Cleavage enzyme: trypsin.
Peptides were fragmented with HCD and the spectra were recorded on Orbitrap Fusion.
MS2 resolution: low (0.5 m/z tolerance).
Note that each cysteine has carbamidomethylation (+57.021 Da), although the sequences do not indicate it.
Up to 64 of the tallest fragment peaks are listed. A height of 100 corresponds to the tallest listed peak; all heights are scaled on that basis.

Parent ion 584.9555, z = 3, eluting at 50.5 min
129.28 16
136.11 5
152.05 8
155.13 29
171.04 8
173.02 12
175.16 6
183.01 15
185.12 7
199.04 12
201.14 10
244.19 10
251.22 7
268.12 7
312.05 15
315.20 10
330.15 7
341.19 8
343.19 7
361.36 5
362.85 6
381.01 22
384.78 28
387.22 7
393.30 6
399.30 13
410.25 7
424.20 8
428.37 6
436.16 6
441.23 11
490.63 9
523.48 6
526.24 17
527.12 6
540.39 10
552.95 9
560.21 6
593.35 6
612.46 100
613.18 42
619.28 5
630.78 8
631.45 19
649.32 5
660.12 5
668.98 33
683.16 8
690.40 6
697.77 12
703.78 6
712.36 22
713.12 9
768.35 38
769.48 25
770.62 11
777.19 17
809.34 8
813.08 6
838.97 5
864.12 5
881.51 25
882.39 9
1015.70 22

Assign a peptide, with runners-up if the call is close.
EAESLGDAVLHAQEAGR
Assignment confidence: 0.99
Alternatives: none in contention

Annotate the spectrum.
y3(2+) = 152.05, a2 = 173.02, y1 = 175.16, b2-H2O = 183.01, b2 = 201.14, b3-H2O = 312.05, b3 = 330.15, y7(2+) = 384.78, b8(2+) = 387.22, b4-H2O = 399.30, y8(2+) = 441.23, y9(2+) = 490.63, y10(2+) = 526.24, b11-H2O(2+) = 552.95, y5 = 560.21, y12(2+) = 612.46, y6 = 631.45, y13(2+) = 668.98, y14(2+) = 712.36, y7 = 768.35, y15(2+) = 777.19, y8 = 881.51, y8+i = 882.39

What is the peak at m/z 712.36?
The peak at m/z 712.36 comes from y14(2+), that is, the last 14 residues (SLGDAVLHAQEAGR), charge 2+.

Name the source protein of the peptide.
PTS fructose transporter subunit IIA (BK022_20445, A0A1S1P2A8), residues 104 to 120.

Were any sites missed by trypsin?
Zero.